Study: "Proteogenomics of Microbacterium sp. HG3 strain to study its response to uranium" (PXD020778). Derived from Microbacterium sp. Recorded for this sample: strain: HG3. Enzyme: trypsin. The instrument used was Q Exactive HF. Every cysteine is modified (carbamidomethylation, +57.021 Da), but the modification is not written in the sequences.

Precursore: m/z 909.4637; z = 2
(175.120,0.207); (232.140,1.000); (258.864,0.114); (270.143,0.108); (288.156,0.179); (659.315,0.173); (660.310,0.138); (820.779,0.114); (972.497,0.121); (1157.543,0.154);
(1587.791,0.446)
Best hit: SSLMLLSDGVRPSNEGR, very likely
Modifications: none; Formula: C74H128N24O27S; Monoisotopic mass: 1816.9101 Da; Mass error: +1.5 ppm; Backbone bonds with an ion: 4 of 16; Source protein: Alanine--tRNA ligase (alaS, A0AAD3X4U3); Position in protein: 287-303
Assignments: 175.12: y1; 232.14: y2; 270.14: b3-H2O; 288.16: b3; 659.32: y6